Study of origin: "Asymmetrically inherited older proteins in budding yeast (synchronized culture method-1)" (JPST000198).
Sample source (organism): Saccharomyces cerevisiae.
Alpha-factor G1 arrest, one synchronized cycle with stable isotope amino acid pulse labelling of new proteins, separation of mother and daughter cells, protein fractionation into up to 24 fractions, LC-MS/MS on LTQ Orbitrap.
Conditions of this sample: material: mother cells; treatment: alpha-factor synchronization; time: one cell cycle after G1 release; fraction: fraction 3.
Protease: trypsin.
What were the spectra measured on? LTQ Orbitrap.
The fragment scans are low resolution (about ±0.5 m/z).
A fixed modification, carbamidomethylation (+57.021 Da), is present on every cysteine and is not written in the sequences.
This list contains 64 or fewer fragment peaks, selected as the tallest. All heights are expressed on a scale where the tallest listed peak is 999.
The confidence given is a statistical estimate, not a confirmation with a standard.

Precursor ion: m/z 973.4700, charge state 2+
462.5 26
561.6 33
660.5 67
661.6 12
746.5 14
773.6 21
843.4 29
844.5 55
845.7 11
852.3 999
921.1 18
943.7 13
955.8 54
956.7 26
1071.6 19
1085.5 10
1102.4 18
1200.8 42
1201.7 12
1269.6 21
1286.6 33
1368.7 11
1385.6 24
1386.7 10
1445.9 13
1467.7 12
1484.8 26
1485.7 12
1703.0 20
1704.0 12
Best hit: NEPCNMEQVAIVVSEVK
Probability correct: 99%
Modified residues: only the fixed ones; Elemental formula: C81H136N22O29S2; Calculated mass: 1944.9285 Da; Bonds covered: 7 of 16; Protein match: Deoxyribonuclease Tat-D (YBL055C, P34220); Location: 381-397; Organism: Saccharomyces cerevisiae; Stretches of unproven order: N1-E2, P3-M6, E7-V9, S14-K17
Interpreted peaks: y4 at 462.5; y5 at 561.6; y6 at 660.5; y7 at 773.6; y8 at 844.5; y11 at 1200.8; y15 at 1703.0; y15²⁺ at 852.3; b9 at 1102.4; b11 at 1286.6; b12 at 1385.6; b13 at 1484.8; b9-NH3 at 1085.5; b11-NH3 at 1269.6; b12-NH3 at 1368.7; y6 M+1 at 661.6; y11 M+1 at 1201.7; b12 M+1 at 1386.7; b13 M+1 at 1485.7; y15 M+1 at 1704.0